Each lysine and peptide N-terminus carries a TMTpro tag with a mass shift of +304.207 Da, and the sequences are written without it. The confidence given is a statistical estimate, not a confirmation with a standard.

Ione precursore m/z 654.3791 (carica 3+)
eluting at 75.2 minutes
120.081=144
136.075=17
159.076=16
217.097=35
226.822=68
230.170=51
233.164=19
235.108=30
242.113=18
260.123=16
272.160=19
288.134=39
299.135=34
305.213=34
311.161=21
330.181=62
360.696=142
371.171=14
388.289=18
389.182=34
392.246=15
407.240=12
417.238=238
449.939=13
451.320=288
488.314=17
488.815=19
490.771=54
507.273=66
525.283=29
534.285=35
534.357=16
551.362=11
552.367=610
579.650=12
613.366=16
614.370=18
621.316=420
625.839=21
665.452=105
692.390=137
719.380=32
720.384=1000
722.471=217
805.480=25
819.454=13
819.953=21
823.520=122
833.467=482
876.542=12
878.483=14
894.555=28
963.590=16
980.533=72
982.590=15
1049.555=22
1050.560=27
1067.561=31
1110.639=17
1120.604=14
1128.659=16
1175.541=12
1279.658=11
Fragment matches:
451.320: y1
552.367: y2
665.452: y3
722.471: y4
823.520: y5
894.555: y6
1128.659: y8
392.246: b1
507.273: b2
621.316: b3
720.384: b4
833.467: b5
980.533: b6
1067.561: b7
534.357: y2-18
876.542: y6-18
1110.639: y8-18
1049.555: b7-18
1120.604: b8-18
1279.658: b10-17
692.390: a4
159.076: int SA
217.097: int FS-18
235.108: int FS
242.113: int SAT-18
260.123: int SAT
272.160: int TGI
120.081: immonium F
305.213: whole tag
1050.560: b7-18 isotope
Putative IDs: {"SDNVIFSATGITK": "secure, 99%"}
PTMs: only the fixed ones
Elemental formula: C75[13C]14H147N17[15N]4O27
Calculated mass: 1960.1126 Da
Error: +1.4 ppm
Backbone bonds with an ion: 12 of 12
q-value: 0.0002
Residues whose order the peaks leave open: none

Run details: Cleavage enzyme: trypsin. MS instrument: Orbitrap Fusion Lumos.